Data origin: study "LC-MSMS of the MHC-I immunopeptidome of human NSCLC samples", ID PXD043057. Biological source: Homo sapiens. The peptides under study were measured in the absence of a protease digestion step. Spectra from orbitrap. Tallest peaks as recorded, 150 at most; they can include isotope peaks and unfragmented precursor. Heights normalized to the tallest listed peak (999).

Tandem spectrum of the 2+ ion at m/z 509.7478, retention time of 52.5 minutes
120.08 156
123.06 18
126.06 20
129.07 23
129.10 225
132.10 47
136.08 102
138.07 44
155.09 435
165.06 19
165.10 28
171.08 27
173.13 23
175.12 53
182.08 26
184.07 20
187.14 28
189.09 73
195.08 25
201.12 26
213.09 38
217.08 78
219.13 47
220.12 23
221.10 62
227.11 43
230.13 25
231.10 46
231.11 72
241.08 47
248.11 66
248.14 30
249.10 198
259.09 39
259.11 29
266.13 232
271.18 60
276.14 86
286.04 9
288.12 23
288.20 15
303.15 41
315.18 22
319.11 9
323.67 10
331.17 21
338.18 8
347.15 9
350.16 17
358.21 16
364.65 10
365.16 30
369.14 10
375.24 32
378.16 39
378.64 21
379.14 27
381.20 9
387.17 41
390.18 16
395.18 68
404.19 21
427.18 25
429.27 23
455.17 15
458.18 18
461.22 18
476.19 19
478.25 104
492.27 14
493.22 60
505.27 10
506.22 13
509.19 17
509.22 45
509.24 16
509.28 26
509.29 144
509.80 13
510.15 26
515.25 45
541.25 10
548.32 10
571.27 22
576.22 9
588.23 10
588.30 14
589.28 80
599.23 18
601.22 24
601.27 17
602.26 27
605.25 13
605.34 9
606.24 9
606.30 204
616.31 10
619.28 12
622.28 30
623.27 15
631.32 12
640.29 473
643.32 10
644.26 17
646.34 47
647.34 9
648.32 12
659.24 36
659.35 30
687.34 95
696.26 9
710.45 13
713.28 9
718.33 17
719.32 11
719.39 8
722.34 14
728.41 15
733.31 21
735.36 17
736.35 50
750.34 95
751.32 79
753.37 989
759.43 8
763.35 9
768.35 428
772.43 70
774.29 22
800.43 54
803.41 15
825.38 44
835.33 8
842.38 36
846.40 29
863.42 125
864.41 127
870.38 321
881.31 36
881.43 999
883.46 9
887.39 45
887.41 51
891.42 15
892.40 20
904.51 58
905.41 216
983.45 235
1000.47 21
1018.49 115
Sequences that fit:
1) HQFQCSRL, probability 99%
PTMs: none
Theoretical neutral mass: 1017.4814 Da
Precursor mass error: -0.4 ppm
Explained intensity: 46%
Protein: BRISC and BRCA1-A complex member 2 (BABAM2, Q9NXR7)
Observed mass: 1017.481 Da
Residues whose order the peaks leave open: none
Explained peaks: 120.08: imm. F; 132.10: y1+; 231.11: y4-NH3++; 248.11: b2-H2O+; 248.14: int QF-CO; 249.10: b2-NH3+; 266.13: b2+; 271.18: y2-NH3+; 276.14: int QF; 288.20: y2+; 319.11: int QCS; 347.15: int CSR; 358.21: y3-NH3+; 375.24: y3+; 379.14: int FQC; 395.18: b3-H2O+; 404.19: int QFQ; 461.22: y4-NH3+; 478.25: y4+; 541.25: b4+; 588.30: y5-H2O+; 589.28: y5-NH3+; 606.30: y5+; 644.26: b5+; 713.28: b6-H2O+; 735.36: y6-H2O+; 736.35: y6-NH3+; 753.37: y6+; 863.42: y7-H2O+; 864.41: y7-NH3+; 870.38: b7-NH3+; 881.43: y7+; 887.39: b7+; 1018.49: p+